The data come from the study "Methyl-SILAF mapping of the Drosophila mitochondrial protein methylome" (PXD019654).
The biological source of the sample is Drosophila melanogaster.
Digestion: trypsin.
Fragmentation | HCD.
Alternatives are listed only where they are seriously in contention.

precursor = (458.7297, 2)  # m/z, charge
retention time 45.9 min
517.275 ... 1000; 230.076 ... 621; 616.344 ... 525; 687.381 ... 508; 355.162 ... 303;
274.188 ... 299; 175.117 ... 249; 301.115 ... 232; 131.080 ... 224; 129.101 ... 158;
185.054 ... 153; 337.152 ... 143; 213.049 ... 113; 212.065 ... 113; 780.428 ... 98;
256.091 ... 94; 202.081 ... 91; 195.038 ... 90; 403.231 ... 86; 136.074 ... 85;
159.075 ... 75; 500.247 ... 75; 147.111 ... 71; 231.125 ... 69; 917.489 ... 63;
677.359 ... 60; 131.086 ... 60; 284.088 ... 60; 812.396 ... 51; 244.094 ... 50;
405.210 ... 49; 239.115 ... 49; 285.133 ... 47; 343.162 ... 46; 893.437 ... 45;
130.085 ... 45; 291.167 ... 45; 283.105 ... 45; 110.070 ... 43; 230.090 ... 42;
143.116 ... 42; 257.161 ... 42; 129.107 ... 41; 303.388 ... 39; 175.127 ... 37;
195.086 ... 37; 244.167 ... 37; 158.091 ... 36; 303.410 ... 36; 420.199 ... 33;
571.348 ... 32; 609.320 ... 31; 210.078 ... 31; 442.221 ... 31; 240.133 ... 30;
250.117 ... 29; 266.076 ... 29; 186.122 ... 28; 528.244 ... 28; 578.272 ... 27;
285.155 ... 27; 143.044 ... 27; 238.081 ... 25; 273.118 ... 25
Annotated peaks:
mz,ion
158.091,y1-NH3
175.117,y1
202.081,a2
212.065,b2-H2O
213.049,b2-NH3
230.076,b2
244.094,int(NE)
257.161,y2-NH3
273.118,a3
274.188,y2
283.105,b3-H2O
284.088,b3-NH3
285.155,int(NAV)
301.115,b3
343.162,int(VNE)
403.231,y3
500.247,y4-NH3
517.275,y4
616.344,y5
687.381,y6
Best candidate: DNAVNEVR
Probability correct: 99%
Chemical formula: C36H61N13O15
Monoisotopic mass: 915.4410 Da
Precursor error: +4.2 ppm
Explained intensity: 60%
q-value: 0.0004
Protein: polyribonucleotide nucleotidyltransferase (PNPase, Q5U1D1)
Location: 307-314
Taxon: Drosophila melanogaster
Measured neutral mass: 915.445 Da
Order not fixed by the main ion series: D1-N2
Apparently also in the isolation window: SADGKHYVLNGSK, 3+, precursor 459.24. Ions: y3 291.167, y4 405.210, y7 780.428, y8 917.489